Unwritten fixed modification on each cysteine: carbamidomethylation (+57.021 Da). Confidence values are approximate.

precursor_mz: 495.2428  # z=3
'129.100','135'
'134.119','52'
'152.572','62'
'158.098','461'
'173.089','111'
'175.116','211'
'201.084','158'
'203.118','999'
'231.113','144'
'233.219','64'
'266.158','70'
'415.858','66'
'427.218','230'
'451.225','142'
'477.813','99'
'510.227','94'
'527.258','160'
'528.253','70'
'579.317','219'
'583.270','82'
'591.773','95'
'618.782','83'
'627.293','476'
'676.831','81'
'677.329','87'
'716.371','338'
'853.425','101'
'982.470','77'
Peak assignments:
173.09  internal-AE-CO
175.12  y1
201.08  internal-AE
203.12  a2
231.11  b2
266.16  internal-HK
427.22  y6^2
451.23  y3
527.26  y8^2
579.32  y4
591.77  y9^2
618.78  y10-NH3^2
627.29  y10^2
676.83  y11^2
677.33  y11^2+i
716.37  y5
853.43  y6
982.47  y7
Match: MVAEAEHHKFER (confidence 0.99)
Modifications: none
Matched intensity: 76%
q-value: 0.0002
Neutral mass: 1482.707 Da

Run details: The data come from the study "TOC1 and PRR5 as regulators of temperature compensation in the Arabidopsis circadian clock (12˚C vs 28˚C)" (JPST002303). Derived from Arabidopsis thaliana. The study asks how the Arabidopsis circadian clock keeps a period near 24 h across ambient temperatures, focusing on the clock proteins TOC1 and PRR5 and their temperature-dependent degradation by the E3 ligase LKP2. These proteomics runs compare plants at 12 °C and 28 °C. Proteins were cut into peptides with trypsin. Measured on Orbitrap Exploris 480 (HCD).